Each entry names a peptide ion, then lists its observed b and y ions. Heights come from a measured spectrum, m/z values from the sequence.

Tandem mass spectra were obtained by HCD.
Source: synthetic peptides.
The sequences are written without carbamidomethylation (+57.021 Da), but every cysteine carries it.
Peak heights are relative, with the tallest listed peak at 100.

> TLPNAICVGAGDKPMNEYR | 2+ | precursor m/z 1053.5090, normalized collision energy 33
(175.119 16.6)(y1) (215.139 7.6)(b2) (338.182 30.2)(y2)
(467.225 4.7)(y3) (497.272 11.8)(b5) (581.268 4.4)(y4)
(610.356 7.2)(b6) (748.835 16.5)(y13^2+) (805.377 9.2)(y14^2+)
(809.361 57.6)(y6) (840.895 9.0)(y15^2+) (897.917 9.1)(y16^2+)
(937.456 77.6)(y7) (946.443 84.9)(y17^2+) (1052.483 6.0)(y8)
(1054.535 15.7)(b11) (1109.504 32.8)(y9) (1180.542 21.5)(y10)
(1237.563 100.0)(y11) (1336.631 37.4)(y12) (1496.662 82.5)(y13)
(1609.746 18.3)(y14) (1680.783 8.0)(y15) (1891.879 7.9)(y17)

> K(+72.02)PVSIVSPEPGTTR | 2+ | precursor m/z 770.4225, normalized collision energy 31
(175.119 39.0)(y1) (276.167 3.7)(y2) (298.176 38.8)(b2)
(377.214 2.2)(y3) (397.245 100.0)(b3) (484.277 19.2)(b4)
(505.282 4.2)(b9^2+) (531.289 34.9)(y5) (597.361 13.3)(b5)
(621.838 2.2)(y12^2+) (696.429 6.1)(b6) (757.384 75.5)(y7)
(844.416 81.1)(y8) (943.484 76.2)(y9) (1009.556 7.4)(b9)
(1056.568 20.7)(y10) (1143.600 46.0)(y11) (1242.669 13.1)(y12)
(1339.722 6.1)(y13)

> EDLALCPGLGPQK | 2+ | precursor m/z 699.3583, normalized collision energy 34
(147.113 12.2)(y1) (245.077 42.6)(b2) (358.161 31.4)(b3)
(372.224 21.8)(y3) (429.198 16.1)(b4) (429.246 33.2)(y4)
(542.330 6.0)(y5) (599.351 12.5)(y6) (696.404 100.0)(y7)
(856.435 49.1)(y8) (969.519 38.0)(y9) (1040.556 26.7)(y10)
(1153.640 4.6)(y11)

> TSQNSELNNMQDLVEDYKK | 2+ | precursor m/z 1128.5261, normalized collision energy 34
(147.113 58.8)(y1) (189.087 46.5)(b2) (275.208 69.2)(y2)
(438.271 82.7)(y3) (553.298 86.1)(y4) (682.341 100.0)(y5)
(781.409 69.6)(y6) (894.493 65.1)(y7) (1009.520 53.2)(y8)

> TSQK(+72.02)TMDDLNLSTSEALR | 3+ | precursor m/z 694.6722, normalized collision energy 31
(175.119 51.7)(y1) (189.087 5.7)(b2) (288.203 11.1)(y2)
(317.146 0.7)(b3) (338.685 1.0)(y6^2+) (359.240 17.8)(y3)
(438.743 0.9)(y8^2+) (488.283 15.2)(y4) (517.262 17.3)(b4)
(552.306 3.8)(y10^2+) (575.315 26.2)(y5) (609.820 1.7)(y11^2+)
(618.309 14.5)(b5) (676.362 49.5)(y6) (749.350 3.4)(b6)
(763.394 100.0)(y7) (783.377 0.5)(y14^2+) (864.377 4.8)(b7)
(876.479 14.1)(y8) (979.404 16.8)(b8) (990.521 15.7)(y9)
(1092.488 8.0)(b9) (1206.531 3.6)(b10)

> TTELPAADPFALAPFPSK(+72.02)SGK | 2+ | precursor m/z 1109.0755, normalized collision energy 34
(147.113 5.1)(y1) (203.103 11.3)(b2) (291.166 12.3)(y3)
(332.145 32.7)(b3) (445.229 4.5)(b4) (491.282 11.5)(y4)
(578.314 4.7)(y5) (675.367 88.5)(y6) (822.436 9.6)(y7)
(919.488 100.0)(y8) (990.525 41.9)(y9) (1103.609 8.6)(y10)
(1174.647 8.3)(y11) (1321.715 4.4)(y12) (1418.768 31.4)(y13)
(1533.795 7.7)(y14) (1772.922 4.8)(y17)

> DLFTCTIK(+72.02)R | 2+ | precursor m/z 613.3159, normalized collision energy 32
(175.119 50.2)(y1) (229.118 100.0)(b2) (375.235 23.0)(y2)
(376.187 22.7)(b3) (425.726 0.4)(y6^2+) (477.234 8.0)(b4)
(488.319 24.6)(y3) (555.802 0.8)(y8^2+) (589.367 67.7)(y4)
(738.313 0.4)(b6)

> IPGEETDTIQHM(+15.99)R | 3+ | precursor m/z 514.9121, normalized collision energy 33
(175.119 33.0)(y1) (211.144 16.4)(b2) (230.110 8.0)(y3^2+)
(294.140 4.7)(y4^2+) (322.154 20.2)(y2) (350.682 5.7)(y5^2+)
(397.208 2.4)(b4) (401.205 24.7)(y6^2+) (458.719 7.7)(y7^2+)
(459.213 66.8)(y3) (509.243 20.5)(y8^2+) (526.251 3.3)(b5)
(573.764 20.8)(y9^2+) (587.272 91.0)(y4) (638.285 13.5)(y10^2+)
(666.796 100.0)(y11^2+) (700.356 21.0)(y5) (715.322 45.9)(y12^2+)
(742.325 10.3)(b7) (801.404 19.3)(y6) (843.373 11.9)(b8)
(916.431 20.3)(y7) (1017.478 21.0)(y8) (1146.521 9.8)(y9)
(1332.585 5.7)(y11)

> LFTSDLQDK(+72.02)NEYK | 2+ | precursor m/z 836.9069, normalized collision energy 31
(147.113 78.7)(y1) (261.160 100.0)(b2) (310.176 36.5)(y2)
(362.207 25.9)(b3) (439.219 24.6)(y3) (449.239 2.8)(b4)
(553.262 39.9)(y4) (555.277 26.2)(y8^2+) (564.266 10.5)(b5)
(753.378 34.7)(y5) (868.405 27.4)(y6) (920.436 10.5)(b8)
(996.463 15.6)(y7) (1109.547 13.3)(y8) (1120.552 1.2)(b9)
(1224.574 14.6)(y9) (1234.595 2.5)(b10) (1311.606 4.7)(y10)
(1363.638 1.2)(b11) (1412.654 11.3)(y11) (1526.701 1.3)(b12)

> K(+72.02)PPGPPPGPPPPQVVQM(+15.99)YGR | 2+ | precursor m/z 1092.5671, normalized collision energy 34
(175.119 34.9)(y1) (232.140 18.5)(y2) (298.176 20.7)(b2)
(395.229 16.5)(b3) (452.250 14.9)(b4) (549.303 17.0)(b5)
(646.356 7.5)(b6) (868.435 13.7)(y7) (1093.546 100.0)(y9)
(1384.704 9.5)(y12)

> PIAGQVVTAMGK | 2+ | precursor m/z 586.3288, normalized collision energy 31
(147.113 37.3)(y1) (204.134 39.1)(y2) (211.144 93.2)(b2)
(282.181 28.5)(b3) (335.175 25.4)(y3) (406.212 13.3)(y4)
(467.261 20.4)(b5) (481.260 4.5)(y10^2+) (507.260 45.4)(y5)
(566.330 12.9)(b6) (606.328 29.0)(y6) (665.398 6.4)(b7)
(705.396 30.8)(y7) (766.446 3.5)(b8) (833.455 32.1)(y8)
(837.483 1.5)(b9) (890.476 42.9)(y9) (961.514 100.0)(y10)
(1025.545 1.7)(b11) (1074.598 21.8)(y11)

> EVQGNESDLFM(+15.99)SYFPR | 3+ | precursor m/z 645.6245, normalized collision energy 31
(175.119 38.4)(y1) (229.118 20.1)(b2) (272.172 67.3)(y2)
(357.177 7.2)(b3) (408.689 9.0)(y6^2+) (419.240 61.2)(y3)
(482.223 7.1)(y7^2+) (528.241 13.6)(b5) (582.303 44.0)(y4)
(657.284 8.2)(b6) (669.336 100.0)(y5) (744.316 11.1)(b7)
(816.371 53.3)(y6) (859.343 15.1)(b8) (963.439 25.8)(y7)
(972.427 16.4)(b9) (1076.523 7.0)(y8) (1119.495 2.1)(b10)
(1191.550 2.0)(y9) (1278.582 0.4)(y10)

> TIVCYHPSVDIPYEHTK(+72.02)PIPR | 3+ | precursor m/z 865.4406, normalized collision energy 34
(175.119 26.1)(y1) (215.139 52.0)(b2) (272.172 21.9)(y2)
(314.207 15.8)(b3) (460.769 13.0)(y7^2+) (482.309 49.8)(y4)
(525.291 3.6)(y8^2+) (606.822 4.9)(y9^2+) (655.349 34.1)(y10^2+)
(682.425 23.9)(y5) (711.891 15.4)(y11^2+) (783.472 46.7)(y6)
(910.981 22.0)(y15^2+) (920.531 40.4)(y7) (1049.574 26.9)(y8)
(1212.637 21.7)(y9) (1309.690 100.0)(y10) (1422.774 13.0)(y11)
(1537.801 7.0)(y12) (1723.901 4.5)(y14) (1820.954 9.0)(y15)

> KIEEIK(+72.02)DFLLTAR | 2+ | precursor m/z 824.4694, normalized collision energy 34
(175.119 37.4)(y1) (242.186 10.6)(b2) (246.156 7.2)(y2)
(347.204 13.9)(y3) (371.229 10.4)(b3) (460.288 13.5)(y4)
(500.271 6.4)(b4) (573.372 10.7)(y5) (574.837 1.7)(y9^2+)
(613.356 7.8)(b5) (720.440 40.6)(y6) (813.472 4.0)(b6)
(835.467 45.5)(y7) (928.499 8.2)(b7) (1035.583 68.6)(y8)
(1075.567 4.6)(b8) (1148.667 44.1)(y9) (1188.651 7.2)(b9)
(1277.710 39.6)(y10) (1301.735 1.9)(b10) (1406.753 100.0)(y11)
(1519.837 30.6)(y12)